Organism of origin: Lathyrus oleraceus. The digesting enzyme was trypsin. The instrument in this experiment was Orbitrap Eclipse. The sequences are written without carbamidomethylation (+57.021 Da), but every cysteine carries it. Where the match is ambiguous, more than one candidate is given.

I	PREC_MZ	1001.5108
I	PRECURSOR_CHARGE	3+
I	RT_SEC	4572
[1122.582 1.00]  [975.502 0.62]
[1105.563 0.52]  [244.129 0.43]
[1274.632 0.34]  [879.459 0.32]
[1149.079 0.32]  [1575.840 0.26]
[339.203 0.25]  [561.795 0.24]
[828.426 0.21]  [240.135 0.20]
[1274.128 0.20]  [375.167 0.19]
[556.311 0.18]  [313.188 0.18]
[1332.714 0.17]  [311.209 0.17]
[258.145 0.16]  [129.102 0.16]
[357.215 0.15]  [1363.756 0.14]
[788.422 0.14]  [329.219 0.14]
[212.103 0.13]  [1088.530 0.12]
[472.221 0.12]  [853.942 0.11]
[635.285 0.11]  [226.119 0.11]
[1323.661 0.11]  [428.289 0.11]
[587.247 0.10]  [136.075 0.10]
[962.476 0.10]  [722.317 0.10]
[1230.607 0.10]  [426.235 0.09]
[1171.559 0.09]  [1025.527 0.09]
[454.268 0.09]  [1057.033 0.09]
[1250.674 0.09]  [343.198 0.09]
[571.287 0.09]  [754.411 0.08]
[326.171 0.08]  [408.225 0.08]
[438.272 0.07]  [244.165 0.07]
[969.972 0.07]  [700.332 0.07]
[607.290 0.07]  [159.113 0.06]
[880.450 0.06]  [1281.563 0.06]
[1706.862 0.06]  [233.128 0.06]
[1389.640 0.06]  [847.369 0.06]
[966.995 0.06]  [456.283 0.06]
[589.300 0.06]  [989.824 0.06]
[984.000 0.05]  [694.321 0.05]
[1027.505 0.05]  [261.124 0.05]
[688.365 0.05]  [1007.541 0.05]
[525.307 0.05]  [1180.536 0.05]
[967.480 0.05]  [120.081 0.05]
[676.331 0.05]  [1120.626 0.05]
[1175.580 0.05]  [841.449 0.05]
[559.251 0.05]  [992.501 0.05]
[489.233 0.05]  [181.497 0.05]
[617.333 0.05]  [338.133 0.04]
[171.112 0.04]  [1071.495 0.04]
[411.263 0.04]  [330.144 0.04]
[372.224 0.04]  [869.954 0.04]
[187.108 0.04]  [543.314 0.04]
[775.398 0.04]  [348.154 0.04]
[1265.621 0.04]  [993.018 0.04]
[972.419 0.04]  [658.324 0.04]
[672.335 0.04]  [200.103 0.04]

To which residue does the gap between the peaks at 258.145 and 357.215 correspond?
Subtraction gives 99.070, which matches the residue mass of valine (V) (99.068).

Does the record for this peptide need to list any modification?
None.

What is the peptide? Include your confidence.
LGSVVSYSPYPNYPDLKPPSSPTPSKPQ
Probability correct: 99%
Alternatives: n/a

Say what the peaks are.
- immonium Y, 136.075
- internal SV-CO, 159.113
- b2, 171.112
- internal SV, 187.108
- internal PN, 212.103
- y2-H2O, 226.119
- internal PY-CO, 233.128
- b3-H2O, 240.135
- y2, 244.129
- b3, 258.145
- internal PY, 261.124
- internal PSK, 313.188
- internal PDL, 326.171
- a4, 329.219
- internal YSP-H2O, 330.144
- internal SYS, 338.133
- b4-H2O, 339.203
- internal GSVV, 343.198
- internal YSP, 348.154
- b4, 357.215
- y3, 372.224
- internal YPN, 375.167
- a5, 428.289
- b5-H2O, 438.272
- internal PDLK, 454.268
- b5, 456.283
- internal PYPN, 472.221
- internal YPDL, 489.233
- b6-H2O, 525.307
- b6, 543.314
- y5, 556.311
- y11^2, 561.795
- internal PNYPD, 587.247
- y12-NH3^2, 617.333
- internal PYPNY, 635.285
- b7-H2O, 688.365
- internal PNYPDL, 700.332
- y7, 754.411
- b8-H2O, 775.398
- y15^2, 788.422
- y8, 841.449
- y16^2, 869.954
- y18-NH3^2, 966.995
- y18^2, 975.502
- y10, 1025.527
- y19^2, 1057.033
- y20^2, 1105.563
- y11, 1122.582
- y21^2, 1149.079
- y22^2, 1230.607
- y12, 1250.674
- y23-NH3^2, 1265.621
- y23^2, 1274.128
- y23^2 13C, 1274.632
- y24^2, 1323.661
- y13, 1363.756
- y15, 1575.840

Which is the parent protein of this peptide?
Rhodanese-like domain-containing protein 4A, chloroplastic (KIW84_033341, A0A9D4Y122, Pisum sativum), residues 315 to 342.

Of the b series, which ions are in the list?
b2, b3, b4, b5 and b6.

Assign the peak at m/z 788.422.
mz=788.422; ion=y15^2; description=the last 15 residues (PDLKPPSSPTPSKPQ), charge 2+

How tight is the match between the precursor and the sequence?
Compared with the calculated m/z (1001.5097), the error amounts to +1.1 ppm.